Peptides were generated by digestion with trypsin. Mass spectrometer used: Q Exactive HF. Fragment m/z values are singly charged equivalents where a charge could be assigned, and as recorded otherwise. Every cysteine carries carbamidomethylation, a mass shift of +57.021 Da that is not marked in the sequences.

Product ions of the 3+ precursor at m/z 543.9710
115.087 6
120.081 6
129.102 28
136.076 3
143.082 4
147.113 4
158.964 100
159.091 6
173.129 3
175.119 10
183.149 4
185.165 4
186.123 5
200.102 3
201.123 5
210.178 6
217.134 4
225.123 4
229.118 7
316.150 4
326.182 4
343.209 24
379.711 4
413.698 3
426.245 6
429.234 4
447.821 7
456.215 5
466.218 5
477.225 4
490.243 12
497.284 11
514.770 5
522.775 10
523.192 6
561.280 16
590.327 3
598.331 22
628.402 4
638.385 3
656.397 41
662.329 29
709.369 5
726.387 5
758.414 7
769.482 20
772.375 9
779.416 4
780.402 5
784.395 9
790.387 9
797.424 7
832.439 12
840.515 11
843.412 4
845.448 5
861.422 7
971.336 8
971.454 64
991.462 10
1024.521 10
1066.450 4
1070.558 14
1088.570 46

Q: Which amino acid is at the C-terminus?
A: Arginine, symbol R.

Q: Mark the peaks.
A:
175.119  y(1) +R
343.209  y(3) +PA
490.243  y(4) +M(+15.99)
561.280  y(5) +A
662.329  y(6) +T
790.387  y(7) +Q
861.422  y(8) +A
656.397  b(6)
769.482  b(7) +L
840.515  b(8) +A
326.182  y(3)-NH3
426.245  y(4)-CH4SO
497.284  y(5)-CH4SO
598.331  y(6)-CH4SO
726.387  y(7)-CH4SO
772.375  y(7)-H2O
797.424  y(8)-CH4SO
843.412  y(8)-H2O
1070.558  y(10)-NH3
638.385  b(6)-H2O
628.402  a(6)
316.150  int LDS
429.234  int LDSL

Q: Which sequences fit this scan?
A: KVLDSLLAQTAM(+15.99)PAR
Probability correct: 99%

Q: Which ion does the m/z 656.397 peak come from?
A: At m/z 656.397 the ion is b(6), which denotes the first 6 residues (KVLDSL), charge 1+.

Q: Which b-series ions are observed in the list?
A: b6, b7 and b8.